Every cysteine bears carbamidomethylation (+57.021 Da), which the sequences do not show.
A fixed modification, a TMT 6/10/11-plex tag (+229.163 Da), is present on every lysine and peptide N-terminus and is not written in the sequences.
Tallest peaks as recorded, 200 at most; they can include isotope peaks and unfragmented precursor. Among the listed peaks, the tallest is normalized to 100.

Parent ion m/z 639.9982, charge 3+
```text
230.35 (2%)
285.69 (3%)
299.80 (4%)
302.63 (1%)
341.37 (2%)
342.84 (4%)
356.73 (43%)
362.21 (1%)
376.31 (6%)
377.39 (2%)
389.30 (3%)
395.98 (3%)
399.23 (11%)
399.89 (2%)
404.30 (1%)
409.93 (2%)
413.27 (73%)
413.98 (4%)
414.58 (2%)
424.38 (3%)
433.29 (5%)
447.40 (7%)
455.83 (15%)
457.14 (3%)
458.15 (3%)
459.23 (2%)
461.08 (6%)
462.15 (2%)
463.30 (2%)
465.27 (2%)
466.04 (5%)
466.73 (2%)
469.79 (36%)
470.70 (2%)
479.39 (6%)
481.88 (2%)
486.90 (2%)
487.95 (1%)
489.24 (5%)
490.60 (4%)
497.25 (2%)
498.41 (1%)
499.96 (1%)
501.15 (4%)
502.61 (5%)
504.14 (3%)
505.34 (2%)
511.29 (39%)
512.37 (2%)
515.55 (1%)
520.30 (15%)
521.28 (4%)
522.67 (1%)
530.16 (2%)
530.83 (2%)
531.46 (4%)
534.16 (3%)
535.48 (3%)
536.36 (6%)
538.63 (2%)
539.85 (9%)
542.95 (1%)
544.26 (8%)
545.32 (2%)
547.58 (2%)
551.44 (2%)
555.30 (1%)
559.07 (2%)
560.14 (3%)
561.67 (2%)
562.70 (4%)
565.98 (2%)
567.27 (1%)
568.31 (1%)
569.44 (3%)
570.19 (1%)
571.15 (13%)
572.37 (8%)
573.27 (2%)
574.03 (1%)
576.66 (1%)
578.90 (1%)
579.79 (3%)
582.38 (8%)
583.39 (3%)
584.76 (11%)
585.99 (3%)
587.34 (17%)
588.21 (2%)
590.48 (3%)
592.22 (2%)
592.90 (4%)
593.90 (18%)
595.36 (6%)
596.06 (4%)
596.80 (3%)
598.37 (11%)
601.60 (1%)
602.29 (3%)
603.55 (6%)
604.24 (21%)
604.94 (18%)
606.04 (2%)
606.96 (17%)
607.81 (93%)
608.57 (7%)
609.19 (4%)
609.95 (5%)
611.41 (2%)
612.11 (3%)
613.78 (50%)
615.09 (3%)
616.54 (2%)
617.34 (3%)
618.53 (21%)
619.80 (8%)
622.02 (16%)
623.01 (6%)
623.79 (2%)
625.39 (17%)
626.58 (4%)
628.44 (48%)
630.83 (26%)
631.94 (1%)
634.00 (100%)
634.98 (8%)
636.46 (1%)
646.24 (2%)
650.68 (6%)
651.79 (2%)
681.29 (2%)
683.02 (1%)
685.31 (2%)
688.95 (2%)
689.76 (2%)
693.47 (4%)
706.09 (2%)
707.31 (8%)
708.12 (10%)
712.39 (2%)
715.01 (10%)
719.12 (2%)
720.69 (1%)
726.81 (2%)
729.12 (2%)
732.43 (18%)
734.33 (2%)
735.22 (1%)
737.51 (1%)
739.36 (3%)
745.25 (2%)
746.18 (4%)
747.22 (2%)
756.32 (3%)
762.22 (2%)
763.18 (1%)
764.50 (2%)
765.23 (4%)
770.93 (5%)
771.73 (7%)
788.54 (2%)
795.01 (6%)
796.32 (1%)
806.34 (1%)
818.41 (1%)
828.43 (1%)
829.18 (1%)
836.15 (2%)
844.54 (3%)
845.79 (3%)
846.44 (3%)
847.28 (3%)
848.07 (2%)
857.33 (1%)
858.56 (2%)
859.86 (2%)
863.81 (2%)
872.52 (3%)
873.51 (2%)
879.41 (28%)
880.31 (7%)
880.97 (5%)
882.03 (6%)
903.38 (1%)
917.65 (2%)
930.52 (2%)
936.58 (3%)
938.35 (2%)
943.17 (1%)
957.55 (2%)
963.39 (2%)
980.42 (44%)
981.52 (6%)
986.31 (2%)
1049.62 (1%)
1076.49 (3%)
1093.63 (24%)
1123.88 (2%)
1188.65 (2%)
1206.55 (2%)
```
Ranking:
  ACHNLLTFNNDTLR (prob. 99%)
Chemical formula: C79[13C]4H133N24[15N]O25S | Error: -0.1 ppm | Explained intensity: 38% | Cleavages seen: 9 of 13 | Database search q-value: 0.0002 | Species: Mus musculus
Fragment annotation: 356.73 b4++; 389.30 y3; 413.27 b5++; 469.79 b6++; 511.29 b7-H2O++; 520.30 b7++; 593.90 b8++; 598.37 b3; 604.24 y10++; 618.53 y5; 634.00 p-H2O+++; 708.12 b10++; 732.43 y6; 879.41 y7; 880.31 y7 13C; 980.42 y8; 981.52 y8 13C; 1093.63 y9

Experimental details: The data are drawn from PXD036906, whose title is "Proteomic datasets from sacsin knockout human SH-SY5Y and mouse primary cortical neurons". Taxon: Mus musculus. The digesting enzyme was trypsin. The peptide ions were fragmented by CID. Fragment tolerance: 0.5 m/z.